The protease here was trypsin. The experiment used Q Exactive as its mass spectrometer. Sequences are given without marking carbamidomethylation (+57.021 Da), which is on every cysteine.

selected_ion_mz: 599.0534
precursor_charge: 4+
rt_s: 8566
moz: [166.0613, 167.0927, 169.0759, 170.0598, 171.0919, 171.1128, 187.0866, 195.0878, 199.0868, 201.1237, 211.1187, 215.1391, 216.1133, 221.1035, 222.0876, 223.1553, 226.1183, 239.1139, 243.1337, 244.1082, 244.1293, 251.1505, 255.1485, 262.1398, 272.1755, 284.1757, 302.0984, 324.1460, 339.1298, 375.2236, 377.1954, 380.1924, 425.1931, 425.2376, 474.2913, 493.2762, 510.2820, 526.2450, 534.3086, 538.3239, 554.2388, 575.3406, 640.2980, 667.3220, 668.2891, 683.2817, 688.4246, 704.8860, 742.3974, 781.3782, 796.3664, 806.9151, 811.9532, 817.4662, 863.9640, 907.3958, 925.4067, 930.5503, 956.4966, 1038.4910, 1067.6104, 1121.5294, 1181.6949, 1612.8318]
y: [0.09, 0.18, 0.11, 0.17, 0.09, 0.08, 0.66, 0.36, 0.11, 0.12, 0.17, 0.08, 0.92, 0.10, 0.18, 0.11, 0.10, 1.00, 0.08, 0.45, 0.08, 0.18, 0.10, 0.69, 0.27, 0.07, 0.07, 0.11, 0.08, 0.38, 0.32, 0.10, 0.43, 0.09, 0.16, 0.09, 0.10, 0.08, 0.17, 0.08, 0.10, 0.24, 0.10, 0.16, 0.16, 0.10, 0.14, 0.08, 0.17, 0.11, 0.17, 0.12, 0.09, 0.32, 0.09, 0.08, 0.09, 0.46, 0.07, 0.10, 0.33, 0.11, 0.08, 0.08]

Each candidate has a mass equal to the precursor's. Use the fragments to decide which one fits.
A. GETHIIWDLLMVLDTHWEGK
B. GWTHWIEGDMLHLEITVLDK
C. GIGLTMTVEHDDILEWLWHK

Chosen: B (GWTHWIEGDMLHLEITVLDK).

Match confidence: almost certain, 99%
Marked peaks:
ion	m/z
TV internal	201.1237
TH-CO internal	211.1187
IT internal	215.1391
a2	216.1133
TH-H2O internal	221.1035
LH-CO internal	223.1553
TH internal	239.1139
IE internal	243.1337
b2	244.1082
y2-H2O	244.1293
LH internal	251.1505
y2	262.1398
EGD internal	302.0984
HW internal	324.1460
y3	375.2236
HLE internal	380.1924
WTH internal	425.1931
y4	474.2913
LHLE internal	493.2762
b13^3+	526.2450
y9^2+	534.3086
y5	575.3406
a5	640.2980
b5	668.2891
y6	688.4246
y12-H2O^2+	704.8860
y13^2+	742.3974
b6	781.3782
y14^2+	806.9151
y7	817.4662
y8	930.5503
y16^2+	956.4966
y9	1067.6104
y14	1612.8318